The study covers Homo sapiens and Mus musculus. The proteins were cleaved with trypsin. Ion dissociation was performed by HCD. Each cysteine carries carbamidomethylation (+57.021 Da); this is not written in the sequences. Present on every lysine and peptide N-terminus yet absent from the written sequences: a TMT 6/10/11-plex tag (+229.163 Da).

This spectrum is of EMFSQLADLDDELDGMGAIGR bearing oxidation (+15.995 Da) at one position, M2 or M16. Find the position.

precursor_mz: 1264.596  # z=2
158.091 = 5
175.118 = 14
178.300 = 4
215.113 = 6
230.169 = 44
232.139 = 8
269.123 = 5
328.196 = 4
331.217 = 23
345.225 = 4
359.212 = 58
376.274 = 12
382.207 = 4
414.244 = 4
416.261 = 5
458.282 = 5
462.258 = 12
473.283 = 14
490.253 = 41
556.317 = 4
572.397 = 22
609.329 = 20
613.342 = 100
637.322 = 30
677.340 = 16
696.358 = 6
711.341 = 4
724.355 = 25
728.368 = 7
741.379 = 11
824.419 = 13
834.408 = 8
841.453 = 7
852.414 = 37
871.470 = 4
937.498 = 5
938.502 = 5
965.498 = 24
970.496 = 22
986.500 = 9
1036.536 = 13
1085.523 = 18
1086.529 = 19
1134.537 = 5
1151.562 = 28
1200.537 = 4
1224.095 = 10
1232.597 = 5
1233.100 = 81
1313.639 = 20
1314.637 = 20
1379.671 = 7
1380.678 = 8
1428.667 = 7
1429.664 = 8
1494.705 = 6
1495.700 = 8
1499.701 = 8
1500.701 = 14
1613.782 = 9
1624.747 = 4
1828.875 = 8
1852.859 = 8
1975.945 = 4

It sits on M16: EMFSQLADLDDELDGM(ox)GAIGR. Supporting ion data: b2 at 490.253, b3 at 637.322 and b5 at 852.414. Fit: M16, not M2.

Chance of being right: 99%
Peaks accounted for: 175.118 [y1], 232.139 [y2], 345.225 [y3], 416.261 [y4], 473.283 [y5], 677.340 [y7], 359.212 [b1], 490.253 [b2], 637.322 [b3], 724.355 [b4], 852.414 [b5], 965.498 [b6], 1036.536 [b7], 1151.562 [b8], 1379.671 [b10], 1494.705 [b11], 158.091 [y1-17], 215.113 [y2-17], 328.196 [y3-17], 556.317 [y6-64], 613.342 [y7-64], 728.368 [y8-64], 841.453 [y9-64], 970.496 [y10-64], 1085.523 [y11-64], 1313.639 [y13-64], 1428.667 [y14-64], 1499.701 [y15-64], 834.408 [b5-18], 1134.537 [b8-17], 331.217 [a1], 462.258 [a2], 609.329 [a3], 696.358 [a4], 824.419 [a5], 937.498 [a6], 1232.597 [precursor-64(2+)], 230.169 [intact tag], 938.502 [a6 13C], 1086.529 [y11-64 13C], 1314.637 [y13-64 13C], 1380.678 [b10 13C], 1429.664 [y14-64 13C], 1495.700 [b11 13C]